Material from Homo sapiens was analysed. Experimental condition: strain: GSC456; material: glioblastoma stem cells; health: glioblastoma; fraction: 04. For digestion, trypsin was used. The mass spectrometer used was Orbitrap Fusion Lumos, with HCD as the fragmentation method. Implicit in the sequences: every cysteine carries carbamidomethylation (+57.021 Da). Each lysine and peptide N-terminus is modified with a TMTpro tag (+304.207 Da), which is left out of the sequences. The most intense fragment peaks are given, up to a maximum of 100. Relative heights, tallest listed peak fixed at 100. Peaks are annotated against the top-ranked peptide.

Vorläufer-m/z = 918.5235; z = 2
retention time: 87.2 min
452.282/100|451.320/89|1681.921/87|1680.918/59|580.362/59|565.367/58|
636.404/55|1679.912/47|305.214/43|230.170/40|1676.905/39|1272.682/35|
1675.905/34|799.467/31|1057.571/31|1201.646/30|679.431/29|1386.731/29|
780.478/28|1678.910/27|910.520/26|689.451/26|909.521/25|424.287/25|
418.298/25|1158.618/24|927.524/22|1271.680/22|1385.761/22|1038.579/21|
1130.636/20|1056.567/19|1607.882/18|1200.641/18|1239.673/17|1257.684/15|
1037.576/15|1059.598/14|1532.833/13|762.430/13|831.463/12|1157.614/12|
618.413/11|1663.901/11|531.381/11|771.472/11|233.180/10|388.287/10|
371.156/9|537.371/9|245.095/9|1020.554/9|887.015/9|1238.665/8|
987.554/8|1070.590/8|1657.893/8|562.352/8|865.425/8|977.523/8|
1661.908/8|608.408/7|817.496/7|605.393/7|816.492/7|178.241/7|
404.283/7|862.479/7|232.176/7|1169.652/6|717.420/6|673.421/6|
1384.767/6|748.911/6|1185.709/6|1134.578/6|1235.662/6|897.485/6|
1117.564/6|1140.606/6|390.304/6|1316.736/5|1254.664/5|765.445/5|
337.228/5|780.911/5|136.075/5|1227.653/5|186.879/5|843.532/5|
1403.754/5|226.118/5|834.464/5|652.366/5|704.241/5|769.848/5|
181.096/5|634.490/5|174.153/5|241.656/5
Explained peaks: imm. Y at 136.075 | tag ion at 305.214 | a1 at 424.287 | y1 at 451.320 | b1 at 452.282 | a2 at 537.371 | y2-H2O at 562.352 | b2 at 565.367 | y2 at 580.362 | a3 at 608.408 | b3 at 636.404 | y3 at 679.431 | a4 at 771.472 | y4 at 780.478 | b4 at 799.467 | y5 at 909.521 | y5 isotope at 910.520 | b5 at 927.524 | y6-NH3 at 1020.554 | y6 at 1037.576 | b6 at 1056.567 | b7 at 1157.614 | y7 at 1200.641 | b8-H2O at 1238.665 | y8 at 1271.680 | y9 at 1384.767
Peptide: FIAYQETVEK, probability 99%
Modified residues: only the fixed ones
Error: -0.1 ppm
Explained intensity: 42%
Bond coverage: 9 of 9
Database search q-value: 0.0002
Protein match: HEAT repeat-containing protein 3 (HEATR3, Q7Z4Q2)
Species: Homo sapiens
Precursor neutral mass: 1835.032 Da
Residues whose order the peaks leave open: none